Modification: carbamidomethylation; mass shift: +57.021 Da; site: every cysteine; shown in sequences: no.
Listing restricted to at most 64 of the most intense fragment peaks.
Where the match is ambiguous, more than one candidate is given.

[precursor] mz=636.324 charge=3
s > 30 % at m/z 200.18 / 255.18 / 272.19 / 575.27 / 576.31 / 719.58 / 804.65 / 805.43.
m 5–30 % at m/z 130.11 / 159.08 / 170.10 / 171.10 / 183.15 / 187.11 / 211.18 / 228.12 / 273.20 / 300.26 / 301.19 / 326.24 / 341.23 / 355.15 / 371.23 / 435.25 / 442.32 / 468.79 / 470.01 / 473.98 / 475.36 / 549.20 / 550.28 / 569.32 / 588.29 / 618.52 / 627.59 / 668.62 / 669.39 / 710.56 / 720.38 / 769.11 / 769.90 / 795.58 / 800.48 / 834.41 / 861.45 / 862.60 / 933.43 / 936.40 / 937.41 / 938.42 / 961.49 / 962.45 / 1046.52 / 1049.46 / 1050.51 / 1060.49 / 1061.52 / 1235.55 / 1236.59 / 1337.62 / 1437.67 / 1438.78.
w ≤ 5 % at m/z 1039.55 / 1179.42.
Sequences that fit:
1. WIAVTTGEIHETSYTAK | high, 99%
Mods: none | Elemental formula: C86H131N21O28 | Calculated mass: 1905.9472 Da | Share of listed intensity explained: 43% | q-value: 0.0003 | Protein: Titin isoform X1 (ttn.2, A0AC58GHF7) | Residues: 29567-29583 | Species: Danio rerio | Precursor neutral mass: 1905.950 Da | Residues the ladder does not order: W1-I2, G7-E8, H10-T12, S13-K17
Fragment assignments: 272.19: a2 | 804.65: y15++ | 719.58: y13++ | 200.18: y2-H2O | 159.08: W immonium | 769.11: y14++ | 300.26: b2 | 936.40: y8 | 618.52: y11++ | 371.23: b3 | 130.11: y1-NH3 | 710.56: y13-H2O++ | 1235.55: y11 | 468.79: y8++ | 1049.46: y9 | 1236.59: y11 isotope | 1437.67: y13 | 569.32: y5 | 442.32: a4 | 1050.51: y9 isotope | 1438.78: y13 isotope

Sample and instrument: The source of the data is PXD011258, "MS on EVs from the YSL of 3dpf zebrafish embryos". Sample source (organism): Danio rerio. Conditions of this sample: material: extracellular vesicles. The proteins underwent trypsin digestion. Instrument: LTQ Orbitrap; fragmentation: HCD. Expect fragment mass errors of up to 0.5 m/z.